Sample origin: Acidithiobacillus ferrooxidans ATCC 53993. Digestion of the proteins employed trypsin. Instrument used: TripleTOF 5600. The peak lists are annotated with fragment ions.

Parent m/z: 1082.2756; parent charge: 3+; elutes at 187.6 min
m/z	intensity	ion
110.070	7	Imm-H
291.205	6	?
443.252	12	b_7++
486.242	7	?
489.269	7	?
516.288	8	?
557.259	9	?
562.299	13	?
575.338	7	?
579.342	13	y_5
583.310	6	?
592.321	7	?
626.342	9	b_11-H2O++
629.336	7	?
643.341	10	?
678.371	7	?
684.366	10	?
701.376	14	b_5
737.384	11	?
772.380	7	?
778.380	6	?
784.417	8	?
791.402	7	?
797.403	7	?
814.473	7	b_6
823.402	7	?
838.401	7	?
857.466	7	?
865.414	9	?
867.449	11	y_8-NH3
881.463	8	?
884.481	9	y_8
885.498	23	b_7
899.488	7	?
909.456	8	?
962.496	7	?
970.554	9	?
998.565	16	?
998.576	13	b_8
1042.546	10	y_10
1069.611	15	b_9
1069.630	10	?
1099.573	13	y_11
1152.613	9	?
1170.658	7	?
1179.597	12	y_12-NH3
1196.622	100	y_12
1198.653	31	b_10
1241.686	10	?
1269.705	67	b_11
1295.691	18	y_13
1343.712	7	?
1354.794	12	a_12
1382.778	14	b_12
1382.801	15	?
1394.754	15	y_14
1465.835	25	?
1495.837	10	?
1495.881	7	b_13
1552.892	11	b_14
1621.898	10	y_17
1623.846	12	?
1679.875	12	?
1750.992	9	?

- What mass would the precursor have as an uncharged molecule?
  3243.805 Da, calculated as (m/z − 1.00728) × 3.

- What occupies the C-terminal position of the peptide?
  Arginine (R)

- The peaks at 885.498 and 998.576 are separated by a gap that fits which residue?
  Between the peaks lies a gap of 113.078, matching leucine or isoleucine (L/I), for which the residue mass is 113.084.

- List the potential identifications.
  - [iTRAQ4plex]-GLRDDLALAEALLGAGVAVVPGSAFGTPGHIR (prob. 99%)

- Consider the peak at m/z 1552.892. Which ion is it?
  You are looking at b_14 at m/z 1552.892, which corresponds to the first 14 residues (GLRDDLALAEALLG), charge 1+.

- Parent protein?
  Aminotransferase (DN052_15670, A0A2W1K0N7), residues 339 to 370.